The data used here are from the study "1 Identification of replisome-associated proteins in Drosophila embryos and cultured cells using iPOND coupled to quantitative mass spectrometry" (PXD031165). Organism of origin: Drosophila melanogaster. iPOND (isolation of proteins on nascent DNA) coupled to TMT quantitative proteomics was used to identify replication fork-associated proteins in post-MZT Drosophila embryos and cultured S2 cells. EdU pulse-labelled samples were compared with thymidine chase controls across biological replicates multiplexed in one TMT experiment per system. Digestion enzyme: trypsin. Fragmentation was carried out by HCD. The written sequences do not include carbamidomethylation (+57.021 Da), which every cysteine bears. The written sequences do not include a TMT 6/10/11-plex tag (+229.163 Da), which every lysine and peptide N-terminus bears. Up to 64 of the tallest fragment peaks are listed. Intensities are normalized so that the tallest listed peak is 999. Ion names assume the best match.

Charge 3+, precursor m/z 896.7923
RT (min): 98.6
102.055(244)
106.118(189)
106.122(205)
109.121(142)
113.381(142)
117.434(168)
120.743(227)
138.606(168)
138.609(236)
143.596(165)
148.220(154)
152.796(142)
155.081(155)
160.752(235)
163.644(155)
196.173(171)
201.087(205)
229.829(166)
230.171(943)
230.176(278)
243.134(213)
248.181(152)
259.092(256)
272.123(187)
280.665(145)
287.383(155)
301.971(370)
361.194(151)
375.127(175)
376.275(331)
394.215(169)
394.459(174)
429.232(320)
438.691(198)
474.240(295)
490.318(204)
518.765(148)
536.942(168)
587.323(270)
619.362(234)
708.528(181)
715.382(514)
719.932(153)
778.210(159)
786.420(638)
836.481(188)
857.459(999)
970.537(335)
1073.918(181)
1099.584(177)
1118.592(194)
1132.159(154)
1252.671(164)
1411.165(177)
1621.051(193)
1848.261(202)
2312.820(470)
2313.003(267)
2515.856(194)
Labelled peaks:
* 376.275 = y1
* 490.318 = y2
* 619.362 = y3
* 1118.592 = y7
* 474.240 = b2
* 587.323 = b3
* 715.382 = b4
* 786.420 = b5
* 857.459 = b6
* 970.537 = b7
* 1099.584 = b8
* 272.123 = internal AEA
* 102.055 = imm(E)
* 230.171 = cleaved tag
Plausible peptides:
1. DELQAALEEAEAALEQEENK [99%]
Modifications: only the fixed ones; Theoretical neutral mass: 2687.3543 Da; Precursor error: +0.3 ppm; Bond coverage: 11 of 19; Observed mass: 2687.355 Da; Stretches of unproven order: D1-E2, E9-A13, L14-E17